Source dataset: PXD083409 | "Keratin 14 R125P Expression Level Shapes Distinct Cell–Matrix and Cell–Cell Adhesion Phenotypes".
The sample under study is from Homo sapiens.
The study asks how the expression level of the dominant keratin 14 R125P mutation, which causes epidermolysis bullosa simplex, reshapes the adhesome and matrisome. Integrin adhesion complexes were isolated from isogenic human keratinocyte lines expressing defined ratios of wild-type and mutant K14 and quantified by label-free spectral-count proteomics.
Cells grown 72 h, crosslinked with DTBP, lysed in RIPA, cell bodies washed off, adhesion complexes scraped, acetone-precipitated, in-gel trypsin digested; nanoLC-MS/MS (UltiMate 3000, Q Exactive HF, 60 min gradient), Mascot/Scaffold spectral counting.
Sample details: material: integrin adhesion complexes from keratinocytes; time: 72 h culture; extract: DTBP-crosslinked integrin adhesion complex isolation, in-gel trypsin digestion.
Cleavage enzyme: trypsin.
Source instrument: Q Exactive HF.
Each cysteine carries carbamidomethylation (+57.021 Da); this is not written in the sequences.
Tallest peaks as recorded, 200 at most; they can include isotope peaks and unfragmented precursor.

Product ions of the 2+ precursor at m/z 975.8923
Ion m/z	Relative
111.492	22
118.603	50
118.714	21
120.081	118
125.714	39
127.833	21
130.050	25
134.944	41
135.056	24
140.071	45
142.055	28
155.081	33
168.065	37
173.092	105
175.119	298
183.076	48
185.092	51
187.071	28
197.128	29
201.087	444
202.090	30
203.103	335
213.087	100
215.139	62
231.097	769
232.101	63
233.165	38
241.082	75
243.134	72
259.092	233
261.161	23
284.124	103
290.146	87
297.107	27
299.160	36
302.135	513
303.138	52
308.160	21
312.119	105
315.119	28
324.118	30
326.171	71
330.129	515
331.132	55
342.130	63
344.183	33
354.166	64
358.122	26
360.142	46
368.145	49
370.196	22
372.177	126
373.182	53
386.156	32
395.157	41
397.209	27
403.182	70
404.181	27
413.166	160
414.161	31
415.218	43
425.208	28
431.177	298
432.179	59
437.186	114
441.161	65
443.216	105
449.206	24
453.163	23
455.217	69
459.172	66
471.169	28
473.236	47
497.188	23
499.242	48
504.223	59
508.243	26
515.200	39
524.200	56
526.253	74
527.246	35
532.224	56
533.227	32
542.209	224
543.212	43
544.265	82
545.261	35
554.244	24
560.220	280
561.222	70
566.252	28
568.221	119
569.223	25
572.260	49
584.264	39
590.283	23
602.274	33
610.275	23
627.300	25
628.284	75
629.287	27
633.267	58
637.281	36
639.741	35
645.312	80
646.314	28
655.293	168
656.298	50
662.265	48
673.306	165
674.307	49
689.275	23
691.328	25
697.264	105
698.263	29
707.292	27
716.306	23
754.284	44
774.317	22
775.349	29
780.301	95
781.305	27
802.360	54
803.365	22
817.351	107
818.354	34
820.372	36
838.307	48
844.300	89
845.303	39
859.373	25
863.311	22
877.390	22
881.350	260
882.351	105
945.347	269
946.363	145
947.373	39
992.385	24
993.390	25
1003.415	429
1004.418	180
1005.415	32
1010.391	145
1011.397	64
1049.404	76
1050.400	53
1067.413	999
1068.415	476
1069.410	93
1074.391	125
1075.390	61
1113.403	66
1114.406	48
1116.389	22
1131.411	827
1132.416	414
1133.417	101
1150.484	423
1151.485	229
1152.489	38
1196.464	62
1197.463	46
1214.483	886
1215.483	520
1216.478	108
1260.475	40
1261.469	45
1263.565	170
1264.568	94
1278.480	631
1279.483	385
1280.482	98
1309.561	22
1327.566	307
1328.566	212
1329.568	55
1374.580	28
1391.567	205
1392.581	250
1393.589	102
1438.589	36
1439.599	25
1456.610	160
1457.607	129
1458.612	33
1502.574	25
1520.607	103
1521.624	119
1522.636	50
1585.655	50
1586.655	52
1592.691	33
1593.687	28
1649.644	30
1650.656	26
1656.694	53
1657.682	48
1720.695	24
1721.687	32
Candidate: TEAEELFGETM[Oxidation]EMM[Oxidation]DR, 0.90; alternatively TEAEELFGETM[Oxidation]EM[Oxidation]MDR, 0.10
Positional isomers that this scan does not fully resolve.
Mods: oxidation on M11 and oxidation on M14
Chemical formula: C78H123N19O33S3
Calculated mass: 1949.7693 Da
Cleavages seen: 14 of 15
Source protein: Laminin subunit beta-3 (LAMB3, Q13751)
Protein positions: 1110-1125
Neutral mass: 1949.770 Da
Order taken from the database: T1-E2
Peak labels, taking the likeliest candidate:
mz,ion
120.08,imm. F
173.09,int(EA-CO)
175.12,y1
183.08,int(EA-H2O)
187.07,int(GE)
201.09,int(EA)
202.09,int(EA)+i
203.10,a2
213.09,b2-H2O
215.14,int(EL-CO)
231.10,b2
232.10,b2+i
233.17,int(LF-CO)
241.08,int(EE-H2O)
243.13,int(EL)
259.09,int(EE)
261.16,int(LF)
284.12,b3-H2O
290.15,y2
302.14,b3
303.14,b3+i
312.12,int(EAE-H2O)
330.13,int(EAE)
331.13,int(EAE)+i
354.17,int(EEL-H2O)
372.18,int(EEL)
373.18,y3-CH4SO
403.18,a4
404.18,a4+i
413.17,b4-H2O
431.18,b4
432.18,b4+i
437.19,y3
443.22,int(AEEL)
459.17,int(EAEE)
504.22,y4-CH4SO
532.22,a5
533.23,a5+i
542.21,b5-H2O
543.21,b5-H2O+i
560.22,b5
561.22,b5+i
568.22,y4
569.22,y4+i
633.27,y5-CH4SO
639.74,y10²⁺
645.31,a6
646.31,a6+i
655.29,b6-H2O
656.30,b6-H2O+i
673.31,b6
674.31,b6+i
697.26,y5
698.26,y5+i
780.30,y6-CH4SO
781.31,y6-CH4SO+i
802.36,b7-H2O
803.37,b7-H2O+i
820.37,b7
844.30,y6
845.30,y6+i
877.39,b8
881.35,y7-CH4SO
882.35,y7-CH4SO+i
945.35,y7
1010.39,y8-CH4SO
1011.40,y8-CH4SO+i
1067.41,y9-CH4SO
1068.42,y9-CH4SO+i
1069.41,y9-CH4SO+2i
1074.39,y8
1075.39,y8+i
1113.40,y9-H2O
1114.41,y9-H2O+i
1131.41,y9
1132.42,y9+i
1133.42,y9+2i
1214.48,y10-CH4SO
1215.48,y10-CH4SO+i
1216.48,y10-CH4SO+2i
1260.48,y10-H2O
1261.47,y10-H2O+i
1278.48,y10
1279.48,y10+i
1280.48,y10+2i
1327.57,y11-CH4SO
1328.57,y11-CH4SO+i
1329.57,y11-CH4SO+2i
1391.57,y11
1392.58,y11+i
1393.59,y11+2i
1456.61,y12-CH4SO
1457.61,y12-CH4SO+i
1458.61,y12-CH4SO+2i
1520.61,y12
1585.66,y13-CH4SO
1586.66,y13-CH4SO+i
1649.64,y13
1650.66,y13+i
1656.69,y14-CH4SO
1720.70,y14
1721.69,y14+i